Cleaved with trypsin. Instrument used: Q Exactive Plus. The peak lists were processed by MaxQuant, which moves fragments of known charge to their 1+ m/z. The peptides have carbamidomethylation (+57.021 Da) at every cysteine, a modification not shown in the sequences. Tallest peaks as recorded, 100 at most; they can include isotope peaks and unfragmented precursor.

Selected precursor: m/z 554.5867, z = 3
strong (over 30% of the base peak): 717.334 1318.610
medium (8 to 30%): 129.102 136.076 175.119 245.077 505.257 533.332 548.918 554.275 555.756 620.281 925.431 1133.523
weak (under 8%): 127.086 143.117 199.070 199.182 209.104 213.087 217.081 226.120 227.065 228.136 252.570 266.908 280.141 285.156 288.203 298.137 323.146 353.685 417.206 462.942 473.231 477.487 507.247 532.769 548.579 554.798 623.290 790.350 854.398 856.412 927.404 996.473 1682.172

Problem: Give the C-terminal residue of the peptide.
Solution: R = arginine.

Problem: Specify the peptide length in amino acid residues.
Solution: The peptide is 15 residues long.

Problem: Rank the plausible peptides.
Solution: {"EDVGQHAAHPDLCGR": 0.99}

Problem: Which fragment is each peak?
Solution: 175.119 [y1] | 209.104 [internal HA] | 213.087 [internal PD] | 217.081 [a2] | 227.065 [b2-H2O] | 245.077 [b2] | 280.141 [internal HAA] | 285.156 [internal VGQ] | 323.146 [internal GQH] | 473.231 [y13³⁺] | 505.257 [y4] | 548.579 [prec-H2O³⁺] | 548.918 [prec-NH3³⁺] | 620.281 [y5] | 717.334 [y6] | 790.350 [b8-H2O] | 854.398 [y7] | 925.431 [y8] | 927.404 [b9-H2O] | 996.473 [y9] | 1133.523 [y10] | 1318.610 [y12]